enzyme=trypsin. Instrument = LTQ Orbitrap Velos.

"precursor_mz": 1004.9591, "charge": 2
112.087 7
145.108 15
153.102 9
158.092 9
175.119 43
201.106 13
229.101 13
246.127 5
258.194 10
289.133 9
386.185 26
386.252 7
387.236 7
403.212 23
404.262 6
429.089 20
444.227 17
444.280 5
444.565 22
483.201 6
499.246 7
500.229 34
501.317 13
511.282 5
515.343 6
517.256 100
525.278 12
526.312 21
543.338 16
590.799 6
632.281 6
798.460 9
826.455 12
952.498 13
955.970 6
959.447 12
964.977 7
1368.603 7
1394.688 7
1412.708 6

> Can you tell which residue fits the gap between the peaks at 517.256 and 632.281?
The spacing of 115.025 matches aspartate (D), whose residue mass is 115.027.

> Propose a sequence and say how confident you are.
{"[+144.1021]-IERPGEGS[+79.9663]PMVDNPMR": 0.99}

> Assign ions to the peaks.
112.087	R-NH3 immonium
145.108	cleaved tag
158.092	y1-NH3
175.119	y1
201.106	PM-CO internal
229.101	PM internal
258.194	b1
289.133	y2-NH3
386.185	y3-NH3
387.236	b2
403.212	y3
499.246	y4-H2O
500.229	y4-NH3
515.343	a3
517.256	y4
525.278	b9-H3PO4^2
526.312	b3-NH3
543.338	b3
590.799	b10-H3PO4^2
632.281	y5
798.460	a6
826.455	b6
952.498	b8-H3PO4
955.970	prec-H3PO4^2
959.447	y8
1368.603	y13-H3PO4
1394.688	b12-H3PO4

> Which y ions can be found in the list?
y1, y3, y4, y5 and y8.